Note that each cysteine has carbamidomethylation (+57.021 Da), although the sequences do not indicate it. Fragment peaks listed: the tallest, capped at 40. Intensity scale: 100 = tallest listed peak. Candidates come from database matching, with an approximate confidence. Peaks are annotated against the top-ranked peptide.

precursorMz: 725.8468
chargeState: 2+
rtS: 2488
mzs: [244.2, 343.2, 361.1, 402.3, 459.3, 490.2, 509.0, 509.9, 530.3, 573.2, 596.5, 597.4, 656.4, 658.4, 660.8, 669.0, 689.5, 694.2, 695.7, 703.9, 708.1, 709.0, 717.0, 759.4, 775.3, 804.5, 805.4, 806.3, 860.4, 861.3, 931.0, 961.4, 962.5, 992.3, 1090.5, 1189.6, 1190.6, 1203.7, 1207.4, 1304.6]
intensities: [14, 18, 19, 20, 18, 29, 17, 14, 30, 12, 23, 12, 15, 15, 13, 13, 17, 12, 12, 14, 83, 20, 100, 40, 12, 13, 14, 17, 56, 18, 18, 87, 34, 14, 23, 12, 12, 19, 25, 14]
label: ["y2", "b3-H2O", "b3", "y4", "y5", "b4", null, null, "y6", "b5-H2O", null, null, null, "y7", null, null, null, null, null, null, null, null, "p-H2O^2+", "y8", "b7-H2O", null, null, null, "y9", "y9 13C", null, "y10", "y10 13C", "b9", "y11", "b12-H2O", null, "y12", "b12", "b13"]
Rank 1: CSLETTTQAGSAPK [0.99]
Calculated mass: 1449.6770 Da
Precursor mass error: +1.4 ppm
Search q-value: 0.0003
From protein: Envoplakin (EVPL, A0A8P0SAJ2)
Location: 869-882
Species: Canis lupus

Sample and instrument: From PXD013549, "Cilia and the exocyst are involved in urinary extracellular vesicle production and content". Source organism: Canis lupus familiaris. Conditions of this sample: strain: MDCK; material: extracellular vesicles from conditioned medium; medium: MEM with 5% exosome-depleted FBS; extract: ultracentrifugation pellet, tryptic digest. The proteins underwent trypsin digestion. Mass spectrometer: LTQ Orbitrap Elite. Fragment m/z values are accurate only to about 0.5.